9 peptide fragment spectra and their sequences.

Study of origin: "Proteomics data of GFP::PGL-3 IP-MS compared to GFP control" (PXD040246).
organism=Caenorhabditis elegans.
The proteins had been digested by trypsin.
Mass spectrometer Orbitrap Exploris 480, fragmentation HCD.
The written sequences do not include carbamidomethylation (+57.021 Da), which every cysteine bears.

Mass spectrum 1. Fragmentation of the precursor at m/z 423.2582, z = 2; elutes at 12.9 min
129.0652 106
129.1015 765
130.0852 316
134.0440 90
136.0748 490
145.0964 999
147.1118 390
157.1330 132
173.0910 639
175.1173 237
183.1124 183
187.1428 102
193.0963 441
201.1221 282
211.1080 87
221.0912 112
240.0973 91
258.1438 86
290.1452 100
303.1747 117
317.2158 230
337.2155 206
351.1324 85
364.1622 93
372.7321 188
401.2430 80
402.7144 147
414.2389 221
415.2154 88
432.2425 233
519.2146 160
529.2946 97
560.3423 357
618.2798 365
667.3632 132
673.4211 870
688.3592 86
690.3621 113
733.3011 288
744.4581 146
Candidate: TALKDGLK (99%)
Labelled peaks: y1-18 = 129.1015 | y1-17 = 130.0852 | a2 = 145.0964 | y1 = 147.1118 | b2 = 173.0910 | y3 = 317.2158 | y6(2+) = 337.2155 | y7(2+) = 372.7321 | y4-17 = 415.2154 | y4 = 432.2425 | b5 = 529.2946 | y5 = 560.3423 | y6 = 673.4211 | y7 = 744.4581

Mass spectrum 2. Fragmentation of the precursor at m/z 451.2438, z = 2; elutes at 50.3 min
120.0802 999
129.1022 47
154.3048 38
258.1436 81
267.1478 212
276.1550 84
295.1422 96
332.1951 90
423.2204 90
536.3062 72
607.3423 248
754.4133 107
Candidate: FFALFEK (99%)
Labelled peaks: F immonium = 120.0802 | y1-18 = 129.1022 | y2-18 = 258.1436 | a2 = 267.1478 | y2 = 276.1550 | b2 = 295.1422 | FAL internal = 332.1951 | y3 = 423.2204 | y4 = 536.3062 | y5 = 607.3423 | y6 = 754.4133

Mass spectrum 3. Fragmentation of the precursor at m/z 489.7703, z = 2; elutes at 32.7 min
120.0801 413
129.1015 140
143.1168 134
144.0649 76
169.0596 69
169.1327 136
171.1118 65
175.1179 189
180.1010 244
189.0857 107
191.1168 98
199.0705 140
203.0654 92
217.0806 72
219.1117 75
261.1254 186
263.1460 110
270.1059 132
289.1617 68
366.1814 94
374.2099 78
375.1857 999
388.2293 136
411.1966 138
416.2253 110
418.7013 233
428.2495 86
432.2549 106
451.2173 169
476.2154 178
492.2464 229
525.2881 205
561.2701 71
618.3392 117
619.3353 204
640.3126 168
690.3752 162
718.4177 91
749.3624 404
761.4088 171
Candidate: LM(+15.99)IIPTM(+15.99)K (90%)
Labelled peaks: y1-18 = 129.1015 | b2 = 261.1254 | b3 = 374.2099 | y4-64 = 428.2495 | y4 = 492.2464 | y6 = 718.4177

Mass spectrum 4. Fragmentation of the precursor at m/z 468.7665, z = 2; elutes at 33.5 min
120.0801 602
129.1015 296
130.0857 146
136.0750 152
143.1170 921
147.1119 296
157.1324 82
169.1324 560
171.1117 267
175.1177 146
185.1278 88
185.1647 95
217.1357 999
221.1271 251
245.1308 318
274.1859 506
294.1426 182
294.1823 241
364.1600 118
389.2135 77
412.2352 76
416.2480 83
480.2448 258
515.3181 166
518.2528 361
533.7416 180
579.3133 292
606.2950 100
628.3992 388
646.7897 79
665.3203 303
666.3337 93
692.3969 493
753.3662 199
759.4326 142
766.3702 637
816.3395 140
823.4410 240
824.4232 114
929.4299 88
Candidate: IMIVSVM(+15.99)K (99%)
Labelled peaks: y1-18 = 129.1015 | y1-17 = 130.0857 | y1 = 147.1119 | a2 = 217.1357 | b2 = 245.1308 | y2 = 294.1426 | y4-64 = 416.2480 | y4 = 480.2448 | y5-64 = 515.3181 | y5 = 579.3133 | y6-64 = 628.3992 | y6 = 692.3969 | y7 = 823.4410

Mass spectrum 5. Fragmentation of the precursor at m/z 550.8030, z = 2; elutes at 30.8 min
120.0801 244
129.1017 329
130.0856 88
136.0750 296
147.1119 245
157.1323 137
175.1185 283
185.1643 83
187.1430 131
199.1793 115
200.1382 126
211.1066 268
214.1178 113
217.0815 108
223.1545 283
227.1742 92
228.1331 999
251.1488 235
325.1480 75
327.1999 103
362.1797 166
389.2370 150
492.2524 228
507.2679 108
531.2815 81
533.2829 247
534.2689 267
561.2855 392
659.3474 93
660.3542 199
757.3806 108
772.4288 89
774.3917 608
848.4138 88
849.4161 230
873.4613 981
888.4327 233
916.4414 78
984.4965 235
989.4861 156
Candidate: VQVNVGDLEK (99%)
Labelled peaks: y1-18 = 129.1017 | y1-17 = 130.0856 | y1 = 147.1119 | a2 = 200.1382 | b2-17 = 211.1066 | VN internal = 214.1178 | b2 = 228.1331 | b3 = 327.1999 | y3 = 389.2370 | y5 = 561.2855 | y6 = 660.3542 | y7 = 774.3917 | y8 = 873.4613 | y9-17 = 984.4965

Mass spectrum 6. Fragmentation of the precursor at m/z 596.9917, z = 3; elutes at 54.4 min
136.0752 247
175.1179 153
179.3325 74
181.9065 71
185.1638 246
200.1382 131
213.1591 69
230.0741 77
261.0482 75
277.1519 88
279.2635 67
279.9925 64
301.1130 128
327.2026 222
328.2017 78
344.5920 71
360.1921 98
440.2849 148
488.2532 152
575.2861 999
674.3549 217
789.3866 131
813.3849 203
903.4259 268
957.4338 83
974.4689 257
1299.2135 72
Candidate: IVNLLYVANDVSQNAR (99%)
Labelled peaks: Y immonium = 136.0752 | y1 = 175.1179 | a2 = 185.1638 | b2 = 213.1591 | ND internal = 230.0741 | LY internal = 277.1519 | AND internal = 301.1130 | b3 = 327.2026 | y3 = 360.1921 | b4 = 440.2849 | y4 = 488.2532 | y5 = 575.2861 | y6 = 674.3549 | y7 = 789.3866 | y8 = 903.4259 | y9-17 = 957.4338 | y9 = 974.4689

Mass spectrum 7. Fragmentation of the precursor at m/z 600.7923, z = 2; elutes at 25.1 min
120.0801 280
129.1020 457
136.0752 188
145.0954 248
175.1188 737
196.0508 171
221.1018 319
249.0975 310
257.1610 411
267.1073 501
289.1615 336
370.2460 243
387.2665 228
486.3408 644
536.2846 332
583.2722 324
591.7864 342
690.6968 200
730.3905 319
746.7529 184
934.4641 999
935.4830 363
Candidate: EHGFNVIDGGR (90%)
Labelled peaks: F immonium = 120.0801 | y1 = 175.1188 | b2-18 = 249.0975 | b2 = 267.1073 | y3 = 289.1615 | parent-18(2+) = 591.7864 | y7 = 730.3905 | y9 = 934.4641

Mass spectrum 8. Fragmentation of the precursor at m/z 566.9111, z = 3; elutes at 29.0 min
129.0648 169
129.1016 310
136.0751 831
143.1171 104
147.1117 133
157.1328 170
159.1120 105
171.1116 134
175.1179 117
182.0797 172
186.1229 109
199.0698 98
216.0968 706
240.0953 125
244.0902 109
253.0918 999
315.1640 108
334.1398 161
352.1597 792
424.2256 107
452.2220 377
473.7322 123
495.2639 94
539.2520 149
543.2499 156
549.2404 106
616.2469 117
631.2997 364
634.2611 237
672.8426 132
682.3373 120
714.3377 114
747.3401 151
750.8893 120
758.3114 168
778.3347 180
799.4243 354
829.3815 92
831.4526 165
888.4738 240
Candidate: LGLEDDDYM(+15.99)ENSGPK (90%)
Labelled peaks: y1-18 = 129.1016 | Y immonium = 136.0751 | a2 = 143.1171 | y1 = 147.1117 | b2 = 171.1116 | y6 = 631.2997 | y7-64 = 714.3377 | b7 = 758.3114 | y7 = 778.3347

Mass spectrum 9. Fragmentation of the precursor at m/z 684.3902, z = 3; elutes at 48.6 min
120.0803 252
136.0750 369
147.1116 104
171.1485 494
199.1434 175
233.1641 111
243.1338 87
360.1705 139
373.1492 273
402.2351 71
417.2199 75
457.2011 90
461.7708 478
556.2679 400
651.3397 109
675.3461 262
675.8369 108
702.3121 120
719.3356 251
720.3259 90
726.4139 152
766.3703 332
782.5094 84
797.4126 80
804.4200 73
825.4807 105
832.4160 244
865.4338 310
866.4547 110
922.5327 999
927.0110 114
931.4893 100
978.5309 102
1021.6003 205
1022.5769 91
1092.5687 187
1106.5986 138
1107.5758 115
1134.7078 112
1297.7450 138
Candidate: VVPSTGNVYIVPVESHLLK (90%)
Labelled peaks: Y immonium = 136.0750 | y1 = 147.1116 | a2 = 171.1485 | b2 = 199.1434 | PSTGN internal = 457.2011 | y8(2+) = 461.7708 | PSTGNV internal = 556.2679 | y6 = 726.4139 | y7 = 825.4807 | y8 = 922.5327 | y17(2+) = 927.0110 | y9 = 1021.6003 | y11 = 1297.7450